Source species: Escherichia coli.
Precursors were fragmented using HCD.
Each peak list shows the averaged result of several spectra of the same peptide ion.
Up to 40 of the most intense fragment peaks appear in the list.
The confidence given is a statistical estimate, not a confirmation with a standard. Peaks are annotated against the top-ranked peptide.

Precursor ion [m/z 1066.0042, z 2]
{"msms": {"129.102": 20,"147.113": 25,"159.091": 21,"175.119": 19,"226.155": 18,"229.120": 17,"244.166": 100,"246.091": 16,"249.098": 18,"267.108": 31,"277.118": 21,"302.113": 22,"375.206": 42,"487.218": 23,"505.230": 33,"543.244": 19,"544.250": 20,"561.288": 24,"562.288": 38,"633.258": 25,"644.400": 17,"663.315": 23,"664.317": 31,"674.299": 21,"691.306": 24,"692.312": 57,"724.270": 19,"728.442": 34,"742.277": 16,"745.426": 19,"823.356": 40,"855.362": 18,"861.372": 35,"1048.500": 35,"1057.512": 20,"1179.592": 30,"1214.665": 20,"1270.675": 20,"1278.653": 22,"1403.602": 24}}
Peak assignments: b9++ at 505.230 | y11+ at 1179.592 | y1+ at 147.113 | y12+ at 1278.653 | y1-H2O+ at 129.102 | b2+ at 249.098 | y6+ at 644.400
ID: E[Glu->pyro-Glu]HSQM[Oxidation]EIVGTFDDGLDVLK - good, 90%
Mods: cyclisation to pyroglutamate on E1 and oxidation on M5 | Elemental formula: C92H143N23O33S | Calculated mass: 2129.9939 Da | Matched intensity: 15% | Bond coverage: 6 of 18 | Protein: Transcriptional regulatory protein YpdB (ypdB, P0AE39) | Location: 22-40 | Residues whose order the peaks leave open: E1-H2, S3-I7, T10-D13, G14-L18